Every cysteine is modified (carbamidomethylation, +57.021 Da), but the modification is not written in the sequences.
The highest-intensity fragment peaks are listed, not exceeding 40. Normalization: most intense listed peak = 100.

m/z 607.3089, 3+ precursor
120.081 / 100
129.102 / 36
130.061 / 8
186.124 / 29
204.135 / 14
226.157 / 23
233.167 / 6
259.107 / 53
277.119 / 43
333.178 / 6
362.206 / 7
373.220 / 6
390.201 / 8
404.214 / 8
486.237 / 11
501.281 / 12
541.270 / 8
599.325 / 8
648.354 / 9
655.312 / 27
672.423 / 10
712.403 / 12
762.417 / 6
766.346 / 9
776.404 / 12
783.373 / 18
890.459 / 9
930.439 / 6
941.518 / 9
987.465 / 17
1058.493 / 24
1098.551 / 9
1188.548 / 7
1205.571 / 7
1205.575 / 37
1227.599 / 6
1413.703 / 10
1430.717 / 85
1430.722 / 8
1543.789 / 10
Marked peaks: 204.14 is y2 +GK | 333.18 is y3 +E | 404.21 is y4 +A | 541.27 is y5 +H | 655.31 is y6 +N | 783.37 is y7 +Q | 930.44 is y8 +F | 987.47 is y9 +G | 1058.49 is y10 +A | 1205.57 is y11 +F | 1430.72 is y13 +PK | 1543.79 is y14 +L | 277.12 is b2 +[+42.0106]-SF | 390.20 is b3 +L | 762.42 is b6 +PKF | 129.10 is y1-H2O | 186.12 is y2-H2O | 766.35 is y7-NH3 | 1188.55 is y11-NH3 | 1413.70 is y13-NH3 | 259.11 is b2-H2O | 362.21 is a3 | 226.16 is int(PK) | 501.28 is int(PKFAG) | 648.35 is int(PKFAGF) | 120.08 is imm(F)
Suggested sequence: [+42.0106]-SFLPKFAGFQNHAEGK [secure]
Modified residues: acetylation on the N-terminus
Monoisotopic mass: 1818.9053 Da
Error: -0.2 ppm
Share of listed intensity explained: 79%
Cleavages seen: 12 of 15
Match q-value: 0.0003
From protein: Agglutinin domain-containing protein (E5676_scaffold266G001170, A0A5A7TF97)
Location: 2-17
Species: Cucumis melo
Precursor neutral mass: 1818.905 Da

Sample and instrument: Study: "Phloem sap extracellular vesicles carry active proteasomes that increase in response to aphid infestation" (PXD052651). Source organism: Cucumis melo var. momordica. The study characterises the proteome of extracellular vesicles isolated from melon phloem sap and asks how it changes in response to aphid infestation. Vesicle samples from aphid-infested and non-infested plants were analysed; each run holds two pooled samples, with two runs per condition. Recorded for this sample: material: phloem sap extracellular vesicles. The enzyme used for digestion was trypsin. Instrument = TripleTOF 5600.